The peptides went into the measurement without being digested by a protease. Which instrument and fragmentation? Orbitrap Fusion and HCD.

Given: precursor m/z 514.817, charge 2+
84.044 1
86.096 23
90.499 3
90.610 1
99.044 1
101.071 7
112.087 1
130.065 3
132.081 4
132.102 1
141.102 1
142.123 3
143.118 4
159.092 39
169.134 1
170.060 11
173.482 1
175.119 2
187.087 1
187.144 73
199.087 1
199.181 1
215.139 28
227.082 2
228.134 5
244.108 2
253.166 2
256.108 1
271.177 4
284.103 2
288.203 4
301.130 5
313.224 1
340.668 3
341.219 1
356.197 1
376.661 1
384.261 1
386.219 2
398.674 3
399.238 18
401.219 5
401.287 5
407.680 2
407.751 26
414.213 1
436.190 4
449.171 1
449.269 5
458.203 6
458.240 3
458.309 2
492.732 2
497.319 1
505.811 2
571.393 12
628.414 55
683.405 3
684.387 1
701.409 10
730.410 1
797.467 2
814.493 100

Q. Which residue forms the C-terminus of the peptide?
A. Leucine or isoleucine (L/I)

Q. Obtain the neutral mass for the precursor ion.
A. Using (m/z − 1.00728) × 2, the mass is 1027.619 Da.

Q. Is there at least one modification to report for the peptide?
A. Nope.

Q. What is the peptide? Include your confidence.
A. TLWGGLLRL, 0.99

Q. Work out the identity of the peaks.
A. 814.493 is y7; 187.144 is a2; 628.414 is y6; 159.092 is immonium W; 215.139 is b2; 407.751 is y7²⁺; 86.096 is immonium L/I; 399.238 is y7-NH3²⁺; 571.393 is y5; 401.219 is b3; 449.269 is b8²⁺; 401.287 is y3; 301.130 is int. WGG; 228.134 is int. GGL; 288.203 is y2; 271.177 is y2-NH3; 458.240 is b4; 244.108 is int. WG; 505.811 is p-H2O²⁺; 797.467 is y7-NH3; 414.213 is int. LWGG; 384.261 is y3-NH3; 341.219 is int. GGLL; 112.087 is immonium R-NH3; 132.102 is y1

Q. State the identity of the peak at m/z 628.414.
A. The peak at m/z 628.414 is y6: the last 6 residues (GGLLRL), charge 1+.

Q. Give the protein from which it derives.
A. Transmembrane protein 9B (TMEM9B, Q9NQ34), residues 3 to 11.

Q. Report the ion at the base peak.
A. m/z: 814.493 | Ion: y7 | Description: the last 7 residues (WGGLLRL), charge 1+

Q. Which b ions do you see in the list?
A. b2, b3, b4 and b8.